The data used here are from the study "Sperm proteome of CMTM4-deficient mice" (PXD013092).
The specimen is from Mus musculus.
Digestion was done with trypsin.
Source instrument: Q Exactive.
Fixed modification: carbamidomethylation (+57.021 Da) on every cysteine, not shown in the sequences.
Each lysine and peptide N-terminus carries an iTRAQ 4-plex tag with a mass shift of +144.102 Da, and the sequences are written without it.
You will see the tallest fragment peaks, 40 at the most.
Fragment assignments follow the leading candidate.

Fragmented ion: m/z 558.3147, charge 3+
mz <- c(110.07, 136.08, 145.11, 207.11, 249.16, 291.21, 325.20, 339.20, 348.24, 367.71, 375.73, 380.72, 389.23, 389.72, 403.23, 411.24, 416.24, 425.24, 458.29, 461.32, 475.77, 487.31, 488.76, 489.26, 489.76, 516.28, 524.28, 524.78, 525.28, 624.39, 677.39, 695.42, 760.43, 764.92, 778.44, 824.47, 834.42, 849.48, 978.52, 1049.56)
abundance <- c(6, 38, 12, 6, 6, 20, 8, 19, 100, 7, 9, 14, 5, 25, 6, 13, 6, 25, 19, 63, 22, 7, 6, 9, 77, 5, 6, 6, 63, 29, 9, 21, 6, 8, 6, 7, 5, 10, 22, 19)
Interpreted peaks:
291.21 y1
348.24 y2
461.32 y3
624.39 y4
695.42 y5
824.47 y6
677.39 b3
339.20 b3 2+
778.44 b4
389.72 b4 2+
849.48 b5
425.24 b5 2+
978.52 b6
489.76 b6 2+
1049.56 b7
525.28 b7 2+
760.43 b4-H2O
380.72 b4-H2O 2+
416.24 b5-H2O 2+
516.28 b7-H2O 2+
136.08 Y immonium
145.11 whole tag
Peptide: MKETAEAYLGK
Conf.: near certain, 99%
Elemental formula: C66[13C]9H125N16[15N]3O21S | Theoretical neutral mass: 1671.9231 Da | Share of listed intensity explained: 80% | Taxon: Mus musculus | Precursor neutral mass: 1671.922 Da